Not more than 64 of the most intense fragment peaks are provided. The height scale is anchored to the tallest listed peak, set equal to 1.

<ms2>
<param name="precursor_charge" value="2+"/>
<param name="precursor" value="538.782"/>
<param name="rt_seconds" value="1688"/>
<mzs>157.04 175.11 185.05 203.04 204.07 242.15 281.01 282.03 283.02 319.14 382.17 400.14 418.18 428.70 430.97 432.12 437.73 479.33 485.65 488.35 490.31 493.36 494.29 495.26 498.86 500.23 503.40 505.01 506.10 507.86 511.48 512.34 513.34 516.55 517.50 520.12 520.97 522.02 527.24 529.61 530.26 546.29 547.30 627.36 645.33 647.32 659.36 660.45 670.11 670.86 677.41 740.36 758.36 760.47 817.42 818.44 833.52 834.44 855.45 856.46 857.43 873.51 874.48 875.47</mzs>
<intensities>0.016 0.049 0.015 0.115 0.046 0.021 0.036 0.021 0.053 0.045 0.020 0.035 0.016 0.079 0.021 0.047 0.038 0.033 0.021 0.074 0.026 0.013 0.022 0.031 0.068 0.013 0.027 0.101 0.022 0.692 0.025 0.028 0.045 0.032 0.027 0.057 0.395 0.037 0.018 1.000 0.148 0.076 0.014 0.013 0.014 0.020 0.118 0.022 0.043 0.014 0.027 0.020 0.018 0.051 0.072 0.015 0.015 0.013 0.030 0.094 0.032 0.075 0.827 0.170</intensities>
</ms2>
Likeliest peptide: TTGGTINLDGK [0.99]
Calculated mass: 1075.5510 Da
Backbone bonds with an ion: 8 of 10
From protein: Simple sugar transport system ATP-binding protein (SAMN02745229_00492, A0A1M5T559)
Protein positions: 312-322
Protein's organism: Butyrivibrio fibrisolvens
Order not fixed by the main ion series: G10-K11
Peak identities:
175.11	a2
203.04	b2
242.15	b3-H2O
319.14	y3
400.14	b5-H2O
418.18	b5
432.12	y4
437.73	y9^2+
513.34	b6-H2O
529.61	precursor-H2O^2+
546.29	y5
547.30	y5 13C
645.33	b7
659.36	y6
660.45	y6 13C
758.36	b8
760.47	y7
817.42	y8
818.44	y8 13C
855.45	b9-H2O
856.46	y9-H2O or b9-NH3
873.51	b9
874.48	y9
875.47	y9 13C

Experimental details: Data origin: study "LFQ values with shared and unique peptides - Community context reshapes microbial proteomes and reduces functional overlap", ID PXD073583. Sample details: medium: YCFA medium. Protease used: trypsin. Fragmentation method: CID. Low-resolution MS/MS; allow 0.5 m/z on fragment masses.